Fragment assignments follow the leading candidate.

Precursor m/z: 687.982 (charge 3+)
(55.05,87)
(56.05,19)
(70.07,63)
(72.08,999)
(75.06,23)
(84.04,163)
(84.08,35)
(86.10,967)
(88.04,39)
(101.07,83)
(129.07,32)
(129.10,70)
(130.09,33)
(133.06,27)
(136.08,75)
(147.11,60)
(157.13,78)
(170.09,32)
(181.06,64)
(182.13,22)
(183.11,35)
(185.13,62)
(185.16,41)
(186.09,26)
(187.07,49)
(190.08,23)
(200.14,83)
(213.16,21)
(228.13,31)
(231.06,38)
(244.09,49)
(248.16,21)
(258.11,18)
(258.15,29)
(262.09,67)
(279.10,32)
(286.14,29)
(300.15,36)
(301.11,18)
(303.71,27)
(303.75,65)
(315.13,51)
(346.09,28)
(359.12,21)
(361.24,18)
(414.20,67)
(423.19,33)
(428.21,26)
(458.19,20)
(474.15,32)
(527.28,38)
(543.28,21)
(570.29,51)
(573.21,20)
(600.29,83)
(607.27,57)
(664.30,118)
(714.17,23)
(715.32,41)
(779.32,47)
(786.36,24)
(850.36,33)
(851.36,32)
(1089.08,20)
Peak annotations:
70.07	immonium P
72.08	immonium V
84.04	immonium E-H2O
84.08	immonium K-NH3
86.10	immonium L/I
88.04	immonium D
101.07	immonium Q
129.10	a2+
130.09	y1-NH3+
147.11	y1+
157.13	internal-LA-CO
185.13	internal-LA
185.16	internal-VL-CO
187.07	internal-GE
200.14	internal-QV-CO
213.16	internal-VL
228.13	internal-QV
231.06	internal-DD
244.09	internal-DQ
258.11	internal-EQ
258.15	a3+
286.14	b3+
300.15	internal-LAD
315.13	internal-GEQ
346.09	internal-DDD
359.12	internal-DDQ
414.20	b4+
423.19	y3+
428.21	internal-GEQI
458.19	internal-DDQV
474.15	internal-DDDQ
527.28	b5+
543.28	y5-CH4SO+
607.27	y5+
664.30	y6+
715.32	y7-CH4SO+
779.32	y7+
786.36	y8-CH4SO+
850.36	y8+
Leading candidate: VGEQIDDDQVLADGPSM(+15.99)EK
P(correct): 0.99
Competing matches: none close
Modifications: oxidation on M17; Intensity explained: 80%; Source protein: DNA-directed RNA polymerase subunit beta (rpoB, A0A3F3HHE0); Precursor neutral mass: 2060.924 Da; Order taken from the database: V1-E3, D6-L11, P15-S16, M17-E18

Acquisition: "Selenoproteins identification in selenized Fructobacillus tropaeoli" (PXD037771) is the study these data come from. Organism(s): Fructobacillus tropaeoli. Recorded for this sample: strain: CRL 2034; material: cell-free extract; medium: MRSf; time: 24 h growth; extract: size-exclusion chromatography selenium peak fraction, trypsin digest. Cleaved with trypsin. The peptide ions were fragmented by HCD; the mass spectrometer was Q Exactive HF.